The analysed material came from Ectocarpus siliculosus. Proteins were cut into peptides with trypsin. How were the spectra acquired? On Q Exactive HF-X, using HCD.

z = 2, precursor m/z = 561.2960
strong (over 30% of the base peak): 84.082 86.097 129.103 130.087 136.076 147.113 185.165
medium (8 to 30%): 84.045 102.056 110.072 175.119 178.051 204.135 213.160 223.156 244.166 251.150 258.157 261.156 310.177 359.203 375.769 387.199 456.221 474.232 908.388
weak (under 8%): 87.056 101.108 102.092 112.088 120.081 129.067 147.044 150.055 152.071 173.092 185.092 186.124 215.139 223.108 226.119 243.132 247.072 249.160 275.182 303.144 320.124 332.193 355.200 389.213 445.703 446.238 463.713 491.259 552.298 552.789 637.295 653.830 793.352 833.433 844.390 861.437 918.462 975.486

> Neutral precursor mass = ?
Mass (neutral) 1120.577 Da, computed as (m/z − 1.00728) × 2.

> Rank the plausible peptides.
1) YRLNWGAGGK	0.99

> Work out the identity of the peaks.
K-NH3 immonium	84.08
L/I immonium	86.10
N immonium	87.06
K immonium	101.11
R-NH3 immonium	112.09
y1-H2O	129.10
y1-NH3	130.09
Y immonium	136.08
y1	147.11
y2-H2O	186.12
y2	204.14
y3	261.16
b2-NH3	303.14
y4	332.19
y5	389.21
prec-H2O^2+	552.30
prec-NH3^2+	552.79
b7	861.44
b8	918.46
b9	975.49

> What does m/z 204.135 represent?
The identity of the m/z 204.135 peak is y2: the last 2 residues (GK), charge 1+.

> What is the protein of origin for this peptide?
RRM domain-containing protein (Esi_0144_0071, D7FKJ7), residues 90 to 99.

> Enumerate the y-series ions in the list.
y1, y2, y3, y4 and y5.